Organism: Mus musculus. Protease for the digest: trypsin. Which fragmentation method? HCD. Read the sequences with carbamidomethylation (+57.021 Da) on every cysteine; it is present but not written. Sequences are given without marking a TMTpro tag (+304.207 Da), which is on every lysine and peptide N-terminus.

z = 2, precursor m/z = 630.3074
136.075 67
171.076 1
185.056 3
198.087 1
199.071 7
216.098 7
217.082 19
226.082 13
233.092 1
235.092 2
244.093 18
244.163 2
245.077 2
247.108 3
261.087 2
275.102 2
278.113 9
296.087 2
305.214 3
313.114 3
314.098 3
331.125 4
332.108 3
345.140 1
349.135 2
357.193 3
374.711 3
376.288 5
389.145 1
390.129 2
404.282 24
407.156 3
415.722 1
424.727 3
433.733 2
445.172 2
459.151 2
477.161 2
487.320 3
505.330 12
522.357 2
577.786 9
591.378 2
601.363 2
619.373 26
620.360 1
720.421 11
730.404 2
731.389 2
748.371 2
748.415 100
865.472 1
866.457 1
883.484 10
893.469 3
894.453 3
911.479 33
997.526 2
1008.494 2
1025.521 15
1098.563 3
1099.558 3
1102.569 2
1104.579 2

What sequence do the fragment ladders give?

The precursor at m/z 630.3074, charge 2+, has a neutral mass of 1258.600 Da.

b ladder, read from the N-terminal end, beginning with a proton (1.007):
b1 404.282: +403.275 = V with the terminal +304.21
b2 505.330: +101.048 = T
b3 619.373: +114.043 = N
b4 748.415: +129.042 = E
b5 911.479: +163.064 = Y
b6 1025.521: +114.042 = N
From the final b ion to the full peptide (MH+, water subtracted): 216.08 = a gap, perhaps D + T, or E + S

What the steps support is VTNEYN<gap 216.08>; they leave the rest open.

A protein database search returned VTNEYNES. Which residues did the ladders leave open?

216.08 Da is ES, whose residues add up to 216.075.
The whole peptide comes to 1258.600 Da, against 1258.600 measured.

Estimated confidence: confident, 99%
Marked peaks:
235.092  y2
349.135  y3
404.282  b1
505.330  b2
619.373  b3
748.415  b4
911.479  b5
1025.521  b6
217.082  y2-H2O
331.125  y3-H2O
332.108  y3-NH3
487.320  b2-H2O
601.363  b3-H2O
730.404  b4-H2O
731.389  b4-NH3
893.469  b5-H2O
894.453  b5-NH3
1008.494  b6-NH3
376.288  a1
591.378  a3
720.421  a4
883.484  a5
997.526  a6
198.087  int(TN-H2O)
216.098  int(TN)
226.082  int(NE-H2O)
244.093  int(NE)
278.113  int(YN)
345.140  int(TNE)
389.145  int(NEY-H2O)
407.156  int(NEY)
136.075  Y immonium
305.214  cleaved tag